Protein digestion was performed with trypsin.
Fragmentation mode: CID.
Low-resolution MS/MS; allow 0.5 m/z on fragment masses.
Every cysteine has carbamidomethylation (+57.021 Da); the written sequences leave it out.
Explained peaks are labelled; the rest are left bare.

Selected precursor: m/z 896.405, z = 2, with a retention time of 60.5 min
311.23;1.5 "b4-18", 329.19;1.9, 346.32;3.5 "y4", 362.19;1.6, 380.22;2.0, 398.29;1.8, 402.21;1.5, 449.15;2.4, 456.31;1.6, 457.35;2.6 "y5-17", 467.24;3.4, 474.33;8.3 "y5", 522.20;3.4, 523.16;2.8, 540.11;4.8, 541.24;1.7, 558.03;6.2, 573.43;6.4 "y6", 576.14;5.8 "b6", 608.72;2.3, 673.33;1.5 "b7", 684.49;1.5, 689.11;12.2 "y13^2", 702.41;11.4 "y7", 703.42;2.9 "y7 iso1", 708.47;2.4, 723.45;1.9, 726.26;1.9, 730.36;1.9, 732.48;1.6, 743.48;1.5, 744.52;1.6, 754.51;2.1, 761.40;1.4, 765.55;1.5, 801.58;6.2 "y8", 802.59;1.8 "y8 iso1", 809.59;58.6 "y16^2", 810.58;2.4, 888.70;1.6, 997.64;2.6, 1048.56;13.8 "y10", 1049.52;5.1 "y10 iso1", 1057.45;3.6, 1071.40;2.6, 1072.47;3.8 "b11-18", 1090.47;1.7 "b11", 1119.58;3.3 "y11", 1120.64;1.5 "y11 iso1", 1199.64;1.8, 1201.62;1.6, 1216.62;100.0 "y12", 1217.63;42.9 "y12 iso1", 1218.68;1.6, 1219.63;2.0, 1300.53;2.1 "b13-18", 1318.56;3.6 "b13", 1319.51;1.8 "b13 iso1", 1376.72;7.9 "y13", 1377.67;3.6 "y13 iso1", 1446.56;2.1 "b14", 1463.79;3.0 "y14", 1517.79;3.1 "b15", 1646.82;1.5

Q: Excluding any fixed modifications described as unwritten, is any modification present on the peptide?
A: None.

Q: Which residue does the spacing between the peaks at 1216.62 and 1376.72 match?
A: Gap of 160.10 observed, consistent with residue mass 160.03 for cysteine (C) with carbamidomethylation.

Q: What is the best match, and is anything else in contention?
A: SSGPSCPACSVEVQAGAK 99%

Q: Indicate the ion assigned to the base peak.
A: The peak at m/z 1216.62 comes from y12, that is, the last 12 residues (PACSVEVQAGAK), charge 1+.